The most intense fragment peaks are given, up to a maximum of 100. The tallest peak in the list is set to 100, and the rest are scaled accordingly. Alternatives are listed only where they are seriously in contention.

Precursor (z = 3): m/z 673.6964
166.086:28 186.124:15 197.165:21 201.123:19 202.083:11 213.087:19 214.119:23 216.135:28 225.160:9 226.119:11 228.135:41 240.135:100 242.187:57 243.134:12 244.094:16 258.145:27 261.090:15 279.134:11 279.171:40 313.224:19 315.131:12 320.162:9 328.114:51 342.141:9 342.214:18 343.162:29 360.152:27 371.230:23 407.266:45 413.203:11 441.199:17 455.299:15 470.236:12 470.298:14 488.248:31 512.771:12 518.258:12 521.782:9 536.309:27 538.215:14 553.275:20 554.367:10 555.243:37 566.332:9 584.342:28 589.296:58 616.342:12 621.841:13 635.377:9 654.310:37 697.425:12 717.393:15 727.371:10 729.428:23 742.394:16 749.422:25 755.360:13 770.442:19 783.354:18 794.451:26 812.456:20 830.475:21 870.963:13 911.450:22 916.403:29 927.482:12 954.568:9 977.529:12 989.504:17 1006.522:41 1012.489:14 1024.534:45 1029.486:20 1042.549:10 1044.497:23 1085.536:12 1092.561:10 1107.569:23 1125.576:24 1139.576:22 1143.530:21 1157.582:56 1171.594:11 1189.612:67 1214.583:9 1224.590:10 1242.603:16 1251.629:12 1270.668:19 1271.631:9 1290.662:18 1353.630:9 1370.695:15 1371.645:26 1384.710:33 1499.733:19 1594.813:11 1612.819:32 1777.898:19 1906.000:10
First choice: IKASNSKTPDDINVEKLF, probability 99%
Molecular formula: C89H147N23O30
Theoretical neutral mass: 2018.0684 Da
Share of listed intensity explained: 43%
Cleavages seen: 14 of 17
Protein's organism: Caenorhabditis elegans
Measured neutral mass: 2018.067 Da
Stretches of unproven order: S4-K7
Peak assignments: 166.086 is y1, 225.160 is b2-NH3, 242.187 is b2, 279.171 is y2, 313.224 is b3, 328.114 is int PDD, 343.162 is int DIN, 360.152 is int ASNS, 371.230 is int EKL, 407.266 is y3, 441.199 is int PDDI, 470.298 is int VEKL, 512.771 is b10-H2O^2, 521.782 is b10^2, 536.309 is y4, 555.243 is int PDDIN, 635.377 is y5, 654.310 is int PDDINV, 729.428 is b7, 742.394 is b14^2, 749.422 is y6, 830.475 is b8, 870.963 is b16^2, 977.529 is y8, 1042.549 is b10, 1092.561 is y9, 1139.576 is b11-H2O, 1157.582 is b11, 1171.594 is y10-H2O, 1189.612 is y10, 1270.668 is b12, 1290.662 is y11, 1384.710 is b13, 1594.813 is b15-H2O, 1612.819 is b15, 1777.898 is y16, 1906.000 is y17

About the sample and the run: Organism of origin: Caenorhabditis elegans. The study asks whether the disordered C-terminal domain of the synaptonemal complex protein SYP-4 carries phosphorylation sites that regulate meiotic crossovers in C. elegans. HA-tagged SYP-4 was immunoprecipitated from meiotic nuclei of synchronised young adults (three biological replicates; two trypsin-digested, one chymotrypsin-digested) and analysed for phosphosites. There are no treatment or genotype comparisons. Conditions of this sample: strain: syp-4::ha(ie29); gfp::cosa-1(meIs8); genotype: HA-tagged SYP-4, GFP-tagged COSA-1; material: meiotic nuclei from germline; time: young adult (48 hours after L1); medium: peptone-enriched nematode growth medium with E. coli OP50; treatment: bait: anti-HA antibody (SYP-4::HA); extract: anti-HA immunoprecipitation, in-gel digestion. Peptides were generated by digestion with chymotrypsin.